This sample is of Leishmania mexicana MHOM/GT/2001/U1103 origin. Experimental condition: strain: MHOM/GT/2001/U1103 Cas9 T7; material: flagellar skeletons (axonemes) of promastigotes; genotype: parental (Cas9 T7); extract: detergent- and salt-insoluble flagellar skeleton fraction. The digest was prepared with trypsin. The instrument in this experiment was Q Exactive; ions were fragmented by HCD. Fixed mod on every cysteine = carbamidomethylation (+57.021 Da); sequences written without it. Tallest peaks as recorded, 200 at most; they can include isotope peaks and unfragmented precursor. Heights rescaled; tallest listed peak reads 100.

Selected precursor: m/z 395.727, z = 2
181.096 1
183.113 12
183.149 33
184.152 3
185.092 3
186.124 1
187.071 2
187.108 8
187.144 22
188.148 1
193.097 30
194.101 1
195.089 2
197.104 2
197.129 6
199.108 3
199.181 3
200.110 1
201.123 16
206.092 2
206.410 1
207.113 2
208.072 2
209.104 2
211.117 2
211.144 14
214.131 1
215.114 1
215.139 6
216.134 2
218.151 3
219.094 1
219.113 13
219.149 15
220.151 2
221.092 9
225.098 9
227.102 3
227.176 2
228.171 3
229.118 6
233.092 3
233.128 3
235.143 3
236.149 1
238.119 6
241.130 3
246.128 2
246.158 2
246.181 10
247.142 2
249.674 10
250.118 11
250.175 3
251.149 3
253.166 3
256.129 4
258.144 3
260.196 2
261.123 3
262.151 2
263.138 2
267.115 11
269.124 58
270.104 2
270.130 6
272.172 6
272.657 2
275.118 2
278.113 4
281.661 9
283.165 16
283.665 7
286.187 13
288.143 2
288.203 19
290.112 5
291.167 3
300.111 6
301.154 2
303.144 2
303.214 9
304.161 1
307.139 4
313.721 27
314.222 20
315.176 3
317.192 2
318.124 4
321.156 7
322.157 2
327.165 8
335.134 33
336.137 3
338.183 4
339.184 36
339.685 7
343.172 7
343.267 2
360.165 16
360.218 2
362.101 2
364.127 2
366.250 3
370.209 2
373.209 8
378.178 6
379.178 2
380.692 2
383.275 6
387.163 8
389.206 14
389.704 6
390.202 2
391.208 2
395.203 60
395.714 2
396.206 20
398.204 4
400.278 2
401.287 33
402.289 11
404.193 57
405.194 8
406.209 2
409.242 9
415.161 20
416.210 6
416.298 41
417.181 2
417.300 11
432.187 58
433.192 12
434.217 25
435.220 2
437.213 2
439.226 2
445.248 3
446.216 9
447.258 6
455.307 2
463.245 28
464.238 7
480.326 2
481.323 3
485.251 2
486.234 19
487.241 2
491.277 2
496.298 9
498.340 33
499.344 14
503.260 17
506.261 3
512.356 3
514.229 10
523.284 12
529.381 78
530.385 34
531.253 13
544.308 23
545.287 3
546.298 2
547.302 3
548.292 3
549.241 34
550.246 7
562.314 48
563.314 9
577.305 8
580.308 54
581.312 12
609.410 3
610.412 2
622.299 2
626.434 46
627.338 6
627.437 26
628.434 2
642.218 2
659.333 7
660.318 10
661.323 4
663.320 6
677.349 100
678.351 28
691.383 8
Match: IPGNYVK
P(correct): 85%
Modified residues: none
Chemical formula: C37H59N9O10
Monoisotopic mass: 789.4385 Da
Intensity explained: 10%
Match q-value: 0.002
Species: Leishmania mexicana
Interpreted peaks:
ion	m/z
y(2)+	246.181
y(3)+	409.242
y(4)+	523.284
y(5)+	580.308
y(6)++	339.184
b(2)+	211.144
y(2)-H2O+	228.171
y(4)-NH3+	506.261
a(2)+	183.149
a(2)+ isotope	184.152
y(6)++ isotope	339.685
y(5)+ isotope	581.312